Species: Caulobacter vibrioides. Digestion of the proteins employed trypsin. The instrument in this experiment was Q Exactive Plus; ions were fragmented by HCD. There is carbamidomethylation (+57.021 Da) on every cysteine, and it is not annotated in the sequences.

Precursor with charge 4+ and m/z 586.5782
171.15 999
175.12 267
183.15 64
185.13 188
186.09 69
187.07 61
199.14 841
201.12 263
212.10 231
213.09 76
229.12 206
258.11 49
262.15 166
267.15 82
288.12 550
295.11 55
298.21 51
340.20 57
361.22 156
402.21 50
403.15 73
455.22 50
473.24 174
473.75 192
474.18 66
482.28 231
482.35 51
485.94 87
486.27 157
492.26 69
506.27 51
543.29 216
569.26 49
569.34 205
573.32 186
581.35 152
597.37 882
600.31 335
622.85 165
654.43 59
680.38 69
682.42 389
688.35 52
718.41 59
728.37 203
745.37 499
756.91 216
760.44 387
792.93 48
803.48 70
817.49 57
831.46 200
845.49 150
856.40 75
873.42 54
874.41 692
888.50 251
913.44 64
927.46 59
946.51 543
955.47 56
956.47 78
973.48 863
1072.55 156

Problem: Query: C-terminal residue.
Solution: Arginine, i.e. R.

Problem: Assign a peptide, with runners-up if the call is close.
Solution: RVLIDYAGPNVAKPMHVGHLR
Certainty: 99%

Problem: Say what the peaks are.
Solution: [(597.37, "b5"), (946.51, "y8"), (760.44, "b6"), (175.12, "y1"), (888.50, "b8"), (482.28, "y4"), (756.91, "y14²⁺"), (831.46, "b7"), (473.75, "y8²⁺"), (573.32, "y10²⁺"), (622.85, "y11²⁺"), (581.35, "y5"), (485.94, "y13³⁺"), (803.48, "a7"), (718.41, "y6"), (482.35, "b4")]